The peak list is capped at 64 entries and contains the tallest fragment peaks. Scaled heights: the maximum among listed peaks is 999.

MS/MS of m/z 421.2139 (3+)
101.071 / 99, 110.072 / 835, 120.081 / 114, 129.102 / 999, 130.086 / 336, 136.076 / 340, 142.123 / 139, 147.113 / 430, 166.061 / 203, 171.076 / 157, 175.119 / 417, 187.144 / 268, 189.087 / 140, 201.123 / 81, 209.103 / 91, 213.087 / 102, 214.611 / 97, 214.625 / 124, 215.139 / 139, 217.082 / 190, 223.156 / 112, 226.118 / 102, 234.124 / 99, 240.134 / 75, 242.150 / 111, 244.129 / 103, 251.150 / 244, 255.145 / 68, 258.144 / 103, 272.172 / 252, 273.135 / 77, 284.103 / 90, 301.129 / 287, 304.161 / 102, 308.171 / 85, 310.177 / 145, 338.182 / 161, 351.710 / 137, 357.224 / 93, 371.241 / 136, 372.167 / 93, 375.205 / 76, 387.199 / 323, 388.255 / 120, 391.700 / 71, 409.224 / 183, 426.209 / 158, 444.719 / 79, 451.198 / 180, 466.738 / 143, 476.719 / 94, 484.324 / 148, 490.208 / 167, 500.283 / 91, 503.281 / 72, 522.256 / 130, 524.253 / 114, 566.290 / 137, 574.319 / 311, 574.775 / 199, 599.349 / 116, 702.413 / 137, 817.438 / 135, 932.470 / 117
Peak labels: 101.071: imm. Q; 129.102: y1-H2O; 130.086: y1-NH3; 147.113: y1; 187.144: a2; 215.139: b2; 258.144: y2-NH3; 351.710: y6++; 388.255: y3; 409.224: y7++; 466.738: y8++; 503.281: y4; 524.253: y9++; 574.319: y5; 574.775: y10++; 702.413: y6; 817.438: y7; 932.470: y8
Sequence: ITDDN[+0.9840]KADLQK, 99%
Modifications: deamidation on N5; Elemental formula: C52H88N14O22; Calculated mass: 1260.6198 Da; Error: +0.1 ppm; Matched intensity: 36%; Cleavages seen: 9 of 10; Measured neutral mass: 1260.620 Da; Order not shown by the fragments: L9-Q10

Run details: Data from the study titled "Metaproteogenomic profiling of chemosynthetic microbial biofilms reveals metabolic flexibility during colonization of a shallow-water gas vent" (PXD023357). Sample details: organism: microbial mat metagenome (Epsilon- and Gammaproteobacteria); material: filamentous microbial biofilm; setting: shallow-water marine gas vent, about 3 m depth; extract: total protein, Laemmli buffer and urea, in-gel trypsin digest; method: label-free nanoLC-MS/MS, C18, Q Exactive HF, data-dependent acquisition. Proteolysis was carried out with trypsin.